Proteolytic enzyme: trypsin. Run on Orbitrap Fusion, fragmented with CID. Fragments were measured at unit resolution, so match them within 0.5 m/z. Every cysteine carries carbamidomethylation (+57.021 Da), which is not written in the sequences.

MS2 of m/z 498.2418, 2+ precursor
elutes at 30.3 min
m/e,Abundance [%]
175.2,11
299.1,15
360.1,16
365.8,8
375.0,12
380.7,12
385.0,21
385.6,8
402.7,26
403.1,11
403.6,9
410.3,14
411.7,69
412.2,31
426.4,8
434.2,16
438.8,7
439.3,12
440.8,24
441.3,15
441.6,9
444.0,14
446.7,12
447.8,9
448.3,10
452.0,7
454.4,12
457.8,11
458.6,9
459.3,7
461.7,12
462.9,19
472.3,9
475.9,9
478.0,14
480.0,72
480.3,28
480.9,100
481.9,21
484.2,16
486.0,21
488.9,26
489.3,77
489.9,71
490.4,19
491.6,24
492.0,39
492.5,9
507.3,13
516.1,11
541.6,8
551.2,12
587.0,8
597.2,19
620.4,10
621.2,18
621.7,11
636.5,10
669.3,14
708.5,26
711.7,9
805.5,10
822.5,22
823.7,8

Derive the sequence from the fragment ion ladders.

The precursor, m/z 498.2418 with charge state 2+, has neutral mass 994.469 Da.

y ions, from the C-terminus, starting at water plus a proton (19.018):
y1 175.2: +156.2 = R
y3 360.1: +184.9 = a mass that would fit A + N, or G + K/Q
y4 507.3: +147.2 = F
y5 621.2: +113.9 = N
y6 708.5: +87.3 = S
y7 822.5: +114.0 = N
From the end of the y ladder to the whole peptide (MH+): 173.0 = an unresolved gap

Result: (173.0 Da)NSNF(184.9 Da)R, incomplete where a mass is shown.

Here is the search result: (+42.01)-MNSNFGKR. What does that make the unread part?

The gap of 173.0 is (+42.01)-M, calculated 173.051.
The gap of 184.9 is GK, calculated 185.116.
Peptide mass: 994.465 Da (calculated).

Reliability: almost certain
Fragment assignments: 489.3 p-18^2, 411.7 y7^2, 708.5 y6, 822.5 y7, 621.2 y5, 360.1 y3, 507.3 y4, 375.0 b3, 175.2 y1, 823.7 y7 isotope